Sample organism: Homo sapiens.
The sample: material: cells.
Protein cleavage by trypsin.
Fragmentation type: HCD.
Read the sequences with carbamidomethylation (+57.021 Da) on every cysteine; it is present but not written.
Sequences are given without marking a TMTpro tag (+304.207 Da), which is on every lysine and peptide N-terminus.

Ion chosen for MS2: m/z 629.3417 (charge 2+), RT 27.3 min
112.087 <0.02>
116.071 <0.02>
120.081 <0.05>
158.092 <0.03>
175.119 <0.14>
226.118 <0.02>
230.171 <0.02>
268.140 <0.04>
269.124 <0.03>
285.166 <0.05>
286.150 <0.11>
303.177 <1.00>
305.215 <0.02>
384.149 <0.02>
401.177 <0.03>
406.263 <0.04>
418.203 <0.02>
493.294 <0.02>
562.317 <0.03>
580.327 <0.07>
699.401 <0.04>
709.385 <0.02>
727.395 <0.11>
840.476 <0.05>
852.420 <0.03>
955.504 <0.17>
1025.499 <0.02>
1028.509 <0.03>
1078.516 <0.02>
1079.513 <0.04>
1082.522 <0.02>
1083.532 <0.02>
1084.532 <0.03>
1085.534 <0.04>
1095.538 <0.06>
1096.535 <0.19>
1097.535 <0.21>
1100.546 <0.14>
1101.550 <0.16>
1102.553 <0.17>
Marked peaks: imm. R-NH3 (112.087), imm. F (120.081), y1-NH3+ (158.092), y1+ (175.119), y2-H2O+ (285.166), y2-NH3+ (286.150), y2+ (303.177), intact tag (305.215), y3-NH3+ (401.177), b1+ (406.263), y3+ (418.203), b2+ (493.294), b3-H2O+ (562.317), b3+ (580.327), a4+ (699.401), b4-H2O+ (709.385), b4+ (727.395), b5+ (840.476), y7+ (852.420), b6+ (955.504)
First choice: TSSFLDQR (confident, 99%)
Mods: only the fixed ones | Monoisotopic mass: 1256.6686 Da | Matched intensity: 61% | Bond coverage: 7 of 7 | From protein: Endothelin-converting enzyme 1 (ECE1, P42892) | Location: 402-409 | Protein's organism: Homo sapiens | Order taken from the database: none